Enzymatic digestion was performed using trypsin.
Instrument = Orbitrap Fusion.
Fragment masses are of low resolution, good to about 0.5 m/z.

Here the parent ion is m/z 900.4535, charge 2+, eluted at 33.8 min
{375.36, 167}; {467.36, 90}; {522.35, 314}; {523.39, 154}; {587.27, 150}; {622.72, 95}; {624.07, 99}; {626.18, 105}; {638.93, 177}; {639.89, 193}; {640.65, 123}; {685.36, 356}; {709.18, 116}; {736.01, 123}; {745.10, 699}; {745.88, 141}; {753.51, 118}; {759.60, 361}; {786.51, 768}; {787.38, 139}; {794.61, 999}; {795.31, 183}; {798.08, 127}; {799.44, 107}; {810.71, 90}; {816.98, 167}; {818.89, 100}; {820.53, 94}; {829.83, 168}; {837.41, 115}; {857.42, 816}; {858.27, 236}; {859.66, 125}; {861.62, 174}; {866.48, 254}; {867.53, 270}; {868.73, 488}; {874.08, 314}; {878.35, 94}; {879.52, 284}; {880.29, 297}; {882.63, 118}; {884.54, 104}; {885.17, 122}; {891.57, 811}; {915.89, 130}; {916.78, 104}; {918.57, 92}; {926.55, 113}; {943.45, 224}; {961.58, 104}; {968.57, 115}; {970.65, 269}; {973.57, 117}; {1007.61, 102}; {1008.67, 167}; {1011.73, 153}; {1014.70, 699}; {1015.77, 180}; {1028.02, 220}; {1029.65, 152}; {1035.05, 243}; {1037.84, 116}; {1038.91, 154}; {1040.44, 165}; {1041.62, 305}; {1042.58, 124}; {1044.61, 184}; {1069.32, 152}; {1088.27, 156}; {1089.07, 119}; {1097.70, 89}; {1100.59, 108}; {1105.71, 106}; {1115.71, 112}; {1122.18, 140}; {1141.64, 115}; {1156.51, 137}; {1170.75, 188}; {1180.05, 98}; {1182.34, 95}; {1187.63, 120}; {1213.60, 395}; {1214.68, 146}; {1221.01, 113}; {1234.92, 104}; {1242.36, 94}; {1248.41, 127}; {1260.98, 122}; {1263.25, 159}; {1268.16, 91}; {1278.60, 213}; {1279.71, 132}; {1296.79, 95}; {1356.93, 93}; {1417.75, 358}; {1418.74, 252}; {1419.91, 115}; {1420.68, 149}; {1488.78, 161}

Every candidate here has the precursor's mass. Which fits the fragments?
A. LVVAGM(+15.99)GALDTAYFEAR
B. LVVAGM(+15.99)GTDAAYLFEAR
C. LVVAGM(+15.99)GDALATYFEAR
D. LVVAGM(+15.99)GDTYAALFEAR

Best fit: C
Matching b and y ions: 16 for A, 12 for B, 20 for C and 13 for D.

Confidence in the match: near certain, 99%
Fragment matches: y3 = 375.36, y4 = 522.35, b6 = 587.27, y5 = 685.36, y14²⁺ = 745.10, b8 = 759.60, y6 = 786.51, y6 M+1 = 787.38, y15²⁺ = 794.61, y7 = 857.42, y7 M+1 = 858.27, precursor-H2O²⁺ = 891.57, b10 = 943.45, y8 = 970.65, b11 = 1014.70, b11 M+1 = 1015.77, y9 = 1041.62, y9 M+1 = 1042.58, b12-H2O = 1097.70, b12 = 1115.71, y10 = 1156.51, y11 = 1213.60, y11 M+1 = 1214.68, b13 = 1278.60, b13 M+1 = 1279.71, y13 = 1417.75, y13 M+1 = 1418.74, y14 = 1488.78